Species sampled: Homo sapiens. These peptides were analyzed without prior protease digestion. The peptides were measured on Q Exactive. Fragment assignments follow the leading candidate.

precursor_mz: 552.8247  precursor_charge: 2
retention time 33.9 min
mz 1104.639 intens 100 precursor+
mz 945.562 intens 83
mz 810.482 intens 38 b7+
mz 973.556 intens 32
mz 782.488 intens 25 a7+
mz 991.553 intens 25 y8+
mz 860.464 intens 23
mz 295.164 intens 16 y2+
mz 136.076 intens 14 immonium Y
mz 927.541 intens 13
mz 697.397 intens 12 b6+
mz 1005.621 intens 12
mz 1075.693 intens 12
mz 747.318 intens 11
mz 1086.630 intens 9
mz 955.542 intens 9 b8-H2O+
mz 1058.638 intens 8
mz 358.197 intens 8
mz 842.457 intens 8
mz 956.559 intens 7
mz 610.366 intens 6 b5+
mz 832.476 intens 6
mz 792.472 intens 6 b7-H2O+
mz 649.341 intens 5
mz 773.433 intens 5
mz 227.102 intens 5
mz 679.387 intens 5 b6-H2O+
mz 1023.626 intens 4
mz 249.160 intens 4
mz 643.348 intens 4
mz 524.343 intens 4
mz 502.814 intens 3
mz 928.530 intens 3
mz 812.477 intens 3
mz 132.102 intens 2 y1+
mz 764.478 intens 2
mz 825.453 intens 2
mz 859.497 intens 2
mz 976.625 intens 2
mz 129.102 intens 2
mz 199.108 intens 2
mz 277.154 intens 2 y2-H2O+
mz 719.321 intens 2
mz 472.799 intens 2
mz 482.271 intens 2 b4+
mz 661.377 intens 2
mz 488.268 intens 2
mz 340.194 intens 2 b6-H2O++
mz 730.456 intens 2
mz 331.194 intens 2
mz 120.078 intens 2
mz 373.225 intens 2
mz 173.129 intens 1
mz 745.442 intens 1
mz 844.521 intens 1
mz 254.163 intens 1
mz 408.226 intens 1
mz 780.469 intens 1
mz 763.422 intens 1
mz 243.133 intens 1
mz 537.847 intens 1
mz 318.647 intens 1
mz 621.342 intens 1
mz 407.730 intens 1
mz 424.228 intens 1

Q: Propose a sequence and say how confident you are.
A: LPRDKSLYL, 0.99

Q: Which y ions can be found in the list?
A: y1, y2 and y8.

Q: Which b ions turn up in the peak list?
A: b4, b5, b6 and b7.